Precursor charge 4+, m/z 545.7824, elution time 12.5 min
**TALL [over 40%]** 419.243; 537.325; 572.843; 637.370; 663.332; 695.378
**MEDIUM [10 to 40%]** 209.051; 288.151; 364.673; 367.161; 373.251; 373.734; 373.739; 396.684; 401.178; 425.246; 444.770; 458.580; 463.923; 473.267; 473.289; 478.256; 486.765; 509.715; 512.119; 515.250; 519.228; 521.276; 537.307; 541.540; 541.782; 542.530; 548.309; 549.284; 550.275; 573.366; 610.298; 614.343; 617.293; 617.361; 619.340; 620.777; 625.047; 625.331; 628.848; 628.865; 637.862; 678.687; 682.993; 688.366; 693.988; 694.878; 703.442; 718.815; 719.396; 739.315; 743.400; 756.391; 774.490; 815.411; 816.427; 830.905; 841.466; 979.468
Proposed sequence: FRSSANEDEAKAETIRSLR
ID confidence: 90%
Lower-ranked matches: -
Elemental formula: C90H150N30O33; Error: +1.1 ppm; Intensity explained: 23%; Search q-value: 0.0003; Taxon: Mus musculus; Measured neutral mass: 2179.100 Da
Interpreted peaks: y9²⁺ at 537.325 | y10²⁺ at 572.843 | b6 at 663.332 | y11²⁺ at 637.370 | y11³⁺ at 425.246 | y11-NH3²⁺ at 628.848 | b7²⁺ at 396.684 | y14²⁺ at 816.427 | y12²⁺ at 694.878 | b5 at 549.284 | b9-H2O²⁺ at 509.715

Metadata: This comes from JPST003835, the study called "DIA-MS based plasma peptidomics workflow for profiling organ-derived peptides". Organism of origin: Mus musculus. Recorded for this sample: material: hippocampus; extract: endogenous peptide extract. The peptides under study were measured in the absence of a protease digestion step. MS instrument: timsTOF HT.